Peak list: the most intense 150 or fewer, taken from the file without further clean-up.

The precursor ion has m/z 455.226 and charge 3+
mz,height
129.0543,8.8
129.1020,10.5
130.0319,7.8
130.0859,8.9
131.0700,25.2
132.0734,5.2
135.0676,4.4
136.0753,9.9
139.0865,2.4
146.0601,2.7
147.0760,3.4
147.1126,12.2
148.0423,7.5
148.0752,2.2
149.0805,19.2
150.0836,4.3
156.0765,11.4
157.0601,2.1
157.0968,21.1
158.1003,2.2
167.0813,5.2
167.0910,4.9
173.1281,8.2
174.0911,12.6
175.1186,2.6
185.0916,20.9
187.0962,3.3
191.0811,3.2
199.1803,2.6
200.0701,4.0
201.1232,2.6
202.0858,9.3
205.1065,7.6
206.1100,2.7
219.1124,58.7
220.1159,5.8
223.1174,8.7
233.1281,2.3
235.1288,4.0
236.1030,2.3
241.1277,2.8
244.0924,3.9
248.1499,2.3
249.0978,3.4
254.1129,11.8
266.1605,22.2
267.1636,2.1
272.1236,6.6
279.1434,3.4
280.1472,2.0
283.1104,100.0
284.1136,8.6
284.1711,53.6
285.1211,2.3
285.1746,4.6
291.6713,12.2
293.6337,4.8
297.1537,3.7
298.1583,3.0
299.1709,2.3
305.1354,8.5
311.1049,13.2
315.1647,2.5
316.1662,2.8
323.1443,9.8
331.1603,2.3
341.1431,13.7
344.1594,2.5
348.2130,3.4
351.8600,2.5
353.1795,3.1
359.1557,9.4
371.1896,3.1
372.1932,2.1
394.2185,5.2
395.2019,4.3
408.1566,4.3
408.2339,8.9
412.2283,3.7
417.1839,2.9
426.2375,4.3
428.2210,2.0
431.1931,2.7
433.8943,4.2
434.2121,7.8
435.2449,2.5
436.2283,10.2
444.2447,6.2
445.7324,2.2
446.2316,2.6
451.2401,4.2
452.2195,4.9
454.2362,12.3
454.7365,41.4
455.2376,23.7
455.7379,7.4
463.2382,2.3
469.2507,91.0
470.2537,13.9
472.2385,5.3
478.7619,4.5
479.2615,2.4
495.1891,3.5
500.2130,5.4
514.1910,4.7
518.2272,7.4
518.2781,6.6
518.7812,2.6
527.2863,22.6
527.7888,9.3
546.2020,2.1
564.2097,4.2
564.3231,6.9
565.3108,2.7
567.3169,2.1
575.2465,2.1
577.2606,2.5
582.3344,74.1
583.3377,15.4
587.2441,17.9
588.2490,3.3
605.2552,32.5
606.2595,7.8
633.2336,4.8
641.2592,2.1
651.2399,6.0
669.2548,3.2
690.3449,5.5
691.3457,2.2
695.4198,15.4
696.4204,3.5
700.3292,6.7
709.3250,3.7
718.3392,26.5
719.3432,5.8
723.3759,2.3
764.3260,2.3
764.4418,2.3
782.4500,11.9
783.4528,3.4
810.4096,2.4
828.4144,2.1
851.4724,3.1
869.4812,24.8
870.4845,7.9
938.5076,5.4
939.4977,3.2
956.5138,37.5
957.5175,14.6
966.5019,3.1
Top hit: M[+15.9949]YPSSSLLGQHK
How sure: confident
Other possibilities: none
Mods: oxidation on M1
Formula: C59H94N16O19S
Annotation:
y1-H2O: 129.1020
y1-NH3: 130.0859
imm Y: 136.0753
y1: 147.1126
internal-PS-CO: 157.0968
internal-PS-CO 13C: 158.1003
internal-PS-H2O: 167.0813
internal-SL-CO: 173.1281
internal-PS: 185.0916
internal-SL: 201.1232
y4(2+): 235.1288
internal-PSS-H2O: 254.1129
y2-H2O: 266.1605
y2-H2O 13C: 267.1636
internal-PSS: 272.1236
a2: 283.1104
a2 13C: 284.1136
y2: 284.1711
y2 13C: 285.1746
y5(2+): 291.6713
internal-LGQ: 299.1709
b2: 311.1049
internal-GQH: 323.1443
b3-CH4SO: 344.1594
y6(2+): 348.2130
y10(3+): 351.8600
internal-PSSS: 359.1557
y3-H2O: 394.2185
y3-NH3: 395.2019
b3: 408.1566
y3: 412.2283
y8-H2O(2+): 426.2375
b4-CH4SO: 431.1931
precursor-CH4SO(3+): 433.8943
y8(2+): 435.2449
internal-LGQH: 436.2283
y4-H2O: 451.2401
y4-NH3: 452.2195
y4: 469.2507
y4 13C: 470.2537
internal-PSSSL: 472.2385
y9(2+): 478.7619
y9(2+) 13C: 479.2615
b4: 495.1891
b5-CH4SO: 518.2272
y10-H2O(2+): 518.2781
y10-H2O(2+) 13C: 518.7812
y10(2+): 527.2863
y10(2+) 13C: 527.7888
b5-H2O: 564.2097
y5-NH3: 565.3108
y5: 582.3344
y5 13C: 583.3377
b6-CH4SO: 605.2552
b6-CH4SO 13C: 606.2595
a6: 641.2592
b6-H2O: 651.2399
b6: 669.2548
y6: 695.4198
y6 13C: 696.4204
b7-CH4SO: 718.3392
b7-CH4SO 13C: 719.3432
b7-H2O: 764.3260
y7-H2O: 764.4418
y7: 782.4500
y7 13C: 783.4528
y8-H2O: 851.4724
y8: 869.4812
y8 13C: 870.4845
y9-H2O: 938.5076
y9: 956.5138
y9 13C: 957.5175

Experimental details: The biological material was derived from Marchantia polymorpha. Cleavage enzyme: trypsin. Mass spectrometer Orbitrap Exploris 480, fragmentation HCD.